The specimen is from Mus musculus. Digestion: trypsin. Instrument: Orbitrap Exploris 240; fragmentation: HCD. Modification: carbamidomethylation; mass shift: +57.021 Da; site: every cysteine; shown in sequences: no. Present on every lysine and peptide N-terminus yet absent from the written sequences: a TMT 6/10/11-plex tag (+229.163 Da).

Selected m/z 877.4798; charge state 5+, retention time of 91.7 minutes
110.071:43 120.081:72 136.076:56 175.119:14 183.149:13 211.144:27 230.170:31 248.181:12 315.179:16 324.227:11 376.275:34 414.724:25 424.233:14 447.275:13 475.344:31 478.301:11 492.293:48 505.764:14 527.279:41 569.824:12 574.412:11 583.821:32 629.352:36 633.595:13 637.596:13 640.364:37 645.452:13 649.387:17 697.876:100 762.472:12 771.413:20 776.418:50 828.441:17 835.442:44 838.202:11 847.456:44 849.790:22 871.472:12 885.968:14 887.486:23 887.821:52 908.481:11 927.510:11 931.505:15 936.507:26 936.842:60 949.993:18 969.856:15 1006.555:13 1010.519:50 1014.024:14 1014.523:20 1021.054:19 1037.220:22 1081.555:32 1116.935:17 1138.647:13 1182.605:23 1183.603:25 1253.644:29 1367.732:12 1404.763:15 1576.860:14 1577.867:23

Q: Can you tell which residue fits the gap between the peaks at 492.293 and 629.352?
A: The gap comes to 137.059. The residue that fits is histidine (H), residue mass 137.059.

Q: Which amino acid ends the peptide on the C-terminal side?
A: That is arginine (R).

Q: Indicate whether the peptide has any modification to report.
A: No.

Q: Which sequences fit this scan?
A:
1. RSEPEPQILDFQTQQYKLFPLLATAYAFHFLGR | 99%

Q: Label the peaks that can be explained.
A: immonium H (110.071); immonium F (120.081); immonium Y (136.076); y1 (175.119); int PL-CO (183.149); int PL (211.144); cleaved tag (230.170); y5²⁺ (315.179); int PLL (324.227); b5²⁺ (414.724); y7²⁺ (424.233); y4 (492.293); y8²⁺ (505.764); b7²⁺ (527.279); b8²⁺ (583.821); y5 (629.352); b9²⁺ (640.364); int QYK (649.387); b10²⁺ (697.876); int QYKL (762.472); b11²⁺ (771.413); y6 (776.418); b5 (828.441); b12²⁺ (835.442); y7 (847.456); b17³⁺ (849.790); b13²⁺ (885.968); b18³⁺ (887.486); b18³⁺ 13C (887.821); b19³⁺ (936.507); b19³⁺ 13C (936.842); b14²⁺ (949.993); b21³⁺ (1006.555); y8 (1010.519); b15²⁺ (1014.024); b15²⁺ 13C (1014.523); y9 (1081.555); y10 (1182.605); y10 13C (1183.603); y11 (1253.644); y14 (1576.860); y14 13C (1577.867)